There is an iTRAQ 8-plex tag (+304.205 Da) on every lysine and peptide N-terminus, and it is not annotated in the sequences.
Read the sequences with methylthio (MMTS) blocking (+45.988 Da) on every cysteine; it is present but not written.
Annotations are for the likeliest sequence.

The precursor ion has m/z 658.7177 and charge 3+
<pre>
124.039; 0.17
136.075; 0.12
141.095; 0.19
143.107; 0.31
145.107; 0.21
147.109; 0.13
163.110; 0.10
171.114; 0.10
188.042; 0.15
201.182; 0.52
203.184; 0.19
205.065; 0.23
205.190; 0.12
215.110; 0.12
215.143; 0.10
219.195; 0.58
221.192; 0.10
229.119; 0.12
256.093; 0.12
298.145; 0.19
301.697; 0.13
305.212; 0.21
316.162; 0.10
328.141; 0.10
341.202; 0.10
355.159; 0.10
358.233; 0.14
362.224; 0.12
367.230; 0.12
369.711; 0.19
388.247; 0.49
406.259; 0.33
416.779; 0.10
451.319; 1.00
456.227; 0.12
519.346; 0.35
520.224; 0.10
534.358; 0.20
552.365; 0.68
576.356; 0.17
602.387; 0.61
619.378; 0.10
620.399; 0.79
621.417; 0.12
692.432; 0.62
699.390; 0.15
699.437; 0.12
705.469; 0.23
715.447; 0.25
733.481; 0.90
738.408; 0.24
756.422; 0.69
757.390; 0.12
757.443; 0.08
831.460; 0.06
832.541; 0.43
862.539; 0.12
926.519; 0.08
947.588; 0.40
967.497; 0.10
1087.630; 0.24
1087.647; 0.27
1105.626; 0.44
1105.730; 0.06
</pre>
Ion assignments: y1 451.319 | y2 552.365 | y3 699.390 | y4 756.422 | y6 926.519 | b1 406.259 | b2 519.346 | b3 620.399 | b4 733.481 | b5 832.541 | b6 947.588 | b8 1105.626 | y2-H2O 534.358 | y3-H2O++ 341.202 | y4-H2O 738.408 | y4-H2O++ 369.711 | b3-H2O 602.387 | b8-H2O 1087.630 | int GI 171.114 | int GM[Oxidation] 205.065 | whole tag 305.212
Putative peptide: TLTIVDTGIGM[Oxidation]TK
Assignment confidence: 50%
Close rivals: TLTLVDTGIGM[Oxidation]TK (confidence 50%)
Leucine and isoleucine cannot be told apart here.
Precursor neutral mass: 1973.131 Da

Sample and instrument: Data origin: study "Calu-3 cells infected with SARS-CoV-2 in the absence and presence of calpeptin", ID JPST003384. The sample was prepared from Homo sapiens. Conditions of this sample: strain: Calu-3; material: cells. The protease here was trypsin. Data were collected on TripleTOF 5600.